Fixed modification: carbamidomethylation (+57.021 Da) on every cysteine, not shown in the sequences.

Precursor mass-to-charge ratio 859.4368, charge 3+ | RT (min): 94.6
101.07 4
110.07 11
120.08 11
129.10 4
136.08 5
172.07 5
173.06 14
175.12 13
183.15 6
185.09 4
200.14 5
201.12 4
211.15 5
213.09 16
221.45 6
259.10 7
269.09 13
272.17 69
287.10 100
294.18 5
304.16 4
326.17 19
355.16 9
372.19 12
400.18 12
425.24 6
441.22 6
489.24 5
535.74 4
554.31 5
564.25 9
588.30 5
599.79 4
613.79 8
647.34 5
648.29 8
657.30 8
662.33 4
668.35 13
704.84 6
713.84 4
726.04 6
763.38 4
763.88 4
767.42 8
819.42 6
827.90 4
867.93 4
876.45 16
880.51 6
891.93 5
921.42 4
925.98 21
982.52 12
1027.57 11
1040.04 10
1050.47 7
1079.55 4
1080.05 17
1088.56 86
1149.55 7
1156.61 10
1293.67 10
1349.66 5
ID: DGNLPDIVNSGSLHEFLVNLHER with an M+1 precursor
Assignment confidence: good, 90%
PTMs: none; Calculated mass: 2574.2827 Da; Protein: Cytochrome P450 20A1 (CYP20A1, Q6UW02); Measured neutral mass: 2575.289 Da (M+1 peak)
Matched peaks: 175.12 y1 +R, 304.16 y2 +E, 441.22 y3 +H, 554.31 y4 +L, 668.35 y5 +N, 767.42 y6 +V, 880.51 y7 +L, 1027.57 y8 +F, 1156.61 y9 +E, 1293.67 y10 +H, 647.34 y10 2+, 819.42 y14 2+, 876.45 y15 2+ +N, 925.98 y16 2+ +V, 982.52 y17 2+ +I, 1040.04 y18 2+ +D, 1088.56 y19 2+ +P, 173.06 b2 +DG, 287.10 b3 +N, 400.18 b4 +L, 867.93 y15-NH3 2+, 1079.55 y19-H2O 2+, 1080.05 y19-NH3 2+, 269.09 b3-H2O, 259.10 a3, 372.19 a4, 172.07 internal-GN, 183.15 internal-LP-CO, 185.09 internal-PD-CO, 201.12 internal-SL, 211.15 internal-LP, 213.09 internal-PD, 326.17 internal-LPD, 425.24 internal-PDIV, 110.07 immonium H, 120.08 immonium F

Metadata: Taxonomy: Homo sapiens. Conditions of this sample: material: kidney tissue; method: LC-MS/MS, Q Exactive HF. Enzymatic digestion was performed using trypsin. Note that fragmentation was by HCD.